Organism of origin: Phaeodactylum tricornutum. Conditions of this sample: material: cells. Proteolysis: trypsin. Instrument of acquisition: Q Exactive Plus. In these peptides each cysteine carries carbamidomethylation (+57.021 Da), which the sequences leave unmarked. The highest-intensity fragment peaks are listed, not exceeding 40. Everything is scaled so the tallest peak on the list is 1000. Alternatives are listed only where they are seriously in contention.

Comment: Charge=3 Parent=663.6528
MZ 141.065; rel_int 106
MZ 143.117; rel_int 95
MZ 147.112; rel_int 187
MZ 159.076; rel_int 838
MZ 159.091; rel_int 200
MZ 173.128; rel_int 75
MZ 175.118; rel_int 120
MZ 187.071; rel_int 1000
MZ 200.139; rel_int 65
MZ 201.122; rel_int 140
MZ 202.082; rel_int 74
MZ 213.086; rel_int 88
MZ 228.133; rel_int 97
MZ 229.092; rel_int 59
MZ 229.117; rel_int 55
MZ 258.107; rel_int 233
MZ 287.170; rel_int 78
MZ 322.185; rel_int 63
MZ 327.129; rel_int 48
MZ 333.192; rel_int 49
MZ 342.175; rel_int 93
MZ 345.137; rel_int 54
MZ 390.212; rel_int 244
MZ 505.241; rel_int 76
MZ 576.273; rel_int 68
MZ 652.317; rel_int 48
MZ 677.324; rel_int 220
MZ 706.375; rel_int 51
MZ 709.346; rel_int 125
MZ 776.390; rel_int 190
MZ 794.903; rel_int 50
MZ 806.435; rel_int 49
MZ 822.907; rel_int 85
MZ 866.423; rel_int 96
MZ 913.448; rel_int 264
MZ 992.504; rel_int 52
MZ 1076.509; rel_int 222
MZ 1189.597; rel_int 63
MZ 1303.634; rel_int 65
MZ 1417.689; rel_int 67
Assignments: 147.112 [y1], 333.192 [y2], 390.212 [y3], 505.241 [y4], 576.273 [y5], 677.324 [y6], 776.390 [y7], 1189.597 [y10], 1303.634 [y11], 652.317 [y11 2+], 1417.689 [y12], 709.346 [y12 2+], 822.907 [y15 2+], 866.423 [y16 2+], 187.071 [b2], 258.107 [b3], 345.137 [b4], 327.129 [b4-H2O], 159.076 [a2], 173.128 [VT-CO internal], 200.139 [IN-CO internal], 201.122 [VT internal], 202.082 [SGG internal], 228.133 [IN internal], 229.092 [NN internal], 342.175 [INN internal], 159.091 [imm. W]
Peptide candidates:
1. DAASGGINNLYHVTADGWK 99%
Molecular formula: C87H129N25O29 | Calculated monoisotopic mass: 1987.9388 Da | Error: -1.1 ppm | Cleavages seen: 13 of 18 | Species: Phaeodactylum tricornutum